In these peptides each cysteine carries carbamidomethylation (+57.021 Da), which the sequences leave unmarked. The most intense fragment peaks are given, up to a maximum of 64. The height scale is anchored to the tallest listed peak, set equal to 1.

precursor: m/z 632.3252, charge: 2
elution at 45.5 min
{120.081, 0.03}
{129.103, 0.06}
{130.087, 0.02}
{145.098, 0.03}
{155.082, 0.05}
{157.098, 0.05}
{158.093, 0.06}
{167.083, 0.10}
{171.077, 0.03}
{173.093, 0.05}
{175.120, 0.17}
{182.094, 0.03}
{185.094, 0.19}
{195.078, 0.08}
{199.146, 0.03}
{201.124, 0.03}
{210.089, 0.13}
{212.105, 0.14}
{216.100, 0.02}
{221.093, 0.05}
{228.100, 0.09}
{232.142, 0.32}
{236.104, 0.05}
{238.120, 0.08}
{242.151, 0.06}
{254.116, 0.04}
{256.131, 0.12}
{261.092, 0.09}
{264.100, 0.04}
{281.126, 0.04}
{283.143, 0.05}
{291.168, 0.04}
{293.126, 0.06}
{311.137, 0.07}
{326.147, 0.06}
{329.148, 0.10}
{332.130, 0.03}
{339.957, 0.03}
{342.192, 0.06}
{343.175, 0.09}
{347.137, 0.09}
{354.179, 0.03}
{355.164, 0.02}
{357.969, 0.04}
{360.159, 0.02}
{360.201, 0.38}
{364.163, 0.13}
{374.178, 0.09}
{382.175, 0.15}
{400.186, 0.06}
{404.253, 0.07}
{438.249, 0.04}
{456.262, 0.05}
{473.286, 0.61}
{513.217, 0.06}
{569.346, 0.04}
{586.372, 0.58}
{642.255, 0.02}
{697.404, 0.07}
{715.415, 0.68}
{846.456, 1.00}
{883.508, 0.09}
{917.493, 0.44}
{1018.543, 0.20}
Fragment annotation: {"175.120": "y1 +R", "232.142": "y2 +G", "360.201": "y3 +Q", "473.286": "y4 +L", "586.372": "y5 +I", "715.415": "y6 +E", "846.456": "y7 +M", "917.493": "y8 +A", "1018.543": "y9 +T", "158.093": "y1-NH3", "342.192": "y3-H2O", "343.175": "y3-NH3", "456.262": "y4-NH3", "569.346": "y5-NH3", "697.404": "y6-H2O", "228.100": "b3-H2O", "329.148": "b4-H2O", "400.186": "b5-H2O", "145.098": "internal-TA-CO", "155.082": "internal-TA-H2O", "173.093": "internal-TA", "242.151": "internal-LQ", "261.092": "internal-ME", "332.130": "internal-AME", "374.178": "internal-MEI"}
Rank 1: GSTTAMEILQGR - 99%
Mods: none
Theoretical neutral mass: 1262.6289 Da
Matched intensity: 69%
Bond coverage: 9 of 11
Taxon: Homo sapiens
Observed mass: 1262.636 Da

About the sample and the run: Taxonomy: Homo sapiens. The technique used to fragment the peptides was HCD.